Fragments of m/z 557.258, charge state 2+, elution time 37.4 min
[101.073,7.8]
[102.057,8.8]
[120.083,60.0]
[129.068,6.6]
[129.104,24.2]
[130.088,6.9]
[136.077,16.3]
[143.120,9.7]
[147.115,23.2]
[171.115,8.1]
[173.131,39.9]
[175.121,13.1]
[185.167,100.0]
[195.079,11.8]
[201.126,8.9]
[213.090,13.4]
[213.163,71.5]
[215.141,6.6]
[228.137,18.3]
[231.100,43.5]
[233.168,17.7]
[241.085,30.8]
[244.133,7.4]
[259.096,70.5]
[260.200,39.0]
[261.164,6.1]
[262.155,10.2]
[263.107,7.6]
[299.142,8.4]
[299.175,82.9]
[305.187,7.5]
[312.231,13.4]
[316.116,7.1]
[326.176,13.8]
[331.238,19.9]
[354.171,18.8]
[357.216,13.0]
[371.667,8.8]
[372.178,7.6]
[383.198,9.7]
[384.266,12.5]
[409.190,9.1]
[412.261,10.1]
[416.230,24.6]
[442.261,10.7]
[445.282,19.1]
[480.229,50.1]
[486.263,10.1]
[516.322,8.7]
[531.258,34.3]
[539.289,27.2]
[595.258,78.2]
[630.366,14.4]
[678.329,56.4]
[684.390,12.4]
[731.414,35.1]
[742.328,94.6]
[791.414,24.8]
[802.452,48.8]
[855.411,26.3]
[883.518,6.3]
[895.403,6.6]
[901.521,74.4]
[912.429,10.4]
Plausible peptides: {"EEIFDAM[+15.9949]SR": "99%"}
Modifications: oxidation on M7 | Formula: C46H72N12O18S | Calculated monoisotopic mass: 1112.4808 Da | Bond coverage: 7 of 8 | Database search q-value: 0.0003 | Measured neutral mass: 1112.501 Da | Residues the ladder does not order: none
Interpreted peaks:
| m/z | ion |
|---|---|
| 102.057 | a1 |
| 120.083 | Imm-F |
| 175.121 | y1 |
| 231.100 | a2 |
| 241.085 | b2-H2O |
| 259.096 | b2 |
| 262.155 | y2 |
| 354.171 | b3-H2O |
| 371.667 | y6 2+ |
| 372.178 | b3 |
| 409.190 | y3 |
| 416.230 | y4-CH4SO |
| 480.229 | y4 |
| 531.258 | y5-CH4SO |
| 595.258 | y5 |
| 678.329 | y6-CH4SO |
| 742.328 | y6 |
| 791.414 | y7-CH4SO |
| 855.411 | y7 |

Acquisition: The sample: material: bacterial cells; medium: meat simulation medium; time: exponential growth phase. The sample was digested using trypsin. Peptides were fragmented with HCD and the spectra were recorded on Q Exactive HF-X.